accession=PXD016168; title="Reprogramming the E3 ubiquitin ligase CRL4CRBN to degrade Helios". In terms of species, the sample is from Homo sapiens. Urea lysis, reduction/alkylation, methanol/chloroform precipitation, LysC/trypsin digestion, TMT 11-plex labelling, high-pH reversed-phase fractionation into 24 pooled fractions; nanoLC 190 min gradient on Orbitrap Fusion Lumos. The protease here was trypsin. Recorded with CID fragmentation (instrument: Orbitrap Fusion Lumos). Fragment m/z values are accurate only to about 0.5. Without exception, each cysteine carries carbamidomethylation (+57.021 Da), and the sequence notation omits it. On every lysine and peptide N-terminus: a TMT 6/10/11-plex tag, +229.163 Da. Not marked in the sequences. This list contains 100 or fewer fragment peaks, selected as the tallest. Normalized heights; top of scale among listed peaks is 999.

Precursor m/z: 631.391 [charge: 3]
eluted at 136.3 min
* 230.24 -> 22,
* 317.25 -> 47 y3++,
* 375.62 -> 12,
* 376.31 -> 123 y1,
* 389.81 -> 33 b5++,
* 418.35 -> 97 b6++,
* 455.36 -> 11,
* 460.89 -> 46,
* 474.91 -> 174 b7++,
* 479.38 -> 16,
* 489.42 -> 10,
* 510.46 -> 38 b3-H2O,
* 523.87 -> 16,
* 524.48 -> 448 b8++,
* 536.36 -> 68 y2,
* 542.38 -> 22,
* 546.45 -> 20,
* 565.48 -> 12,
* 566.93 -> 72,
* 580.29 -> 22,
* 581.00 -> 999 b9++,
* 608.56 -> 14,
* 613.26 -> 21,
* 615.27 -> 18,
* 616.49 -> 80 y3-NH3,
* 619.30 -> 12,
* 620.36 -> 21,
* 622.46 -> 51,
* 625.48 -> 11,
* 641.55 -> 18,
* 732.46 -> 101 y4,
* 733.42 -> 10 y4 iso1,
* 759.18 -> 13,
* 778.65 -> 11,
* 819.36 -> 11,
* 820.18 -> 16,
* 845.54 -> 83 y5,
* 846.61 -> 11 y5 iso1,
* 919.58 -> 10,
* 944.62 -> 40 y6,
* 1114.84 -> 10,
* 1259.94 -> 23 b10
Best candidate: VAQIHGIVLVPCK (confidence 0.99)
PTMs: only the fixed ones | Chemical formula: C81[13C]8H152N20[15N]2O20S | Matched intensity: 82% | Bond coverage: 8 of 12 | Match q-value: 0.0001 | Source protein: Ankyrin repeat domain-containing protein 27 (ANKRD27, Q96NW4) | Protein positions: 28-40 | Measured neutral mass: 1891.151 Da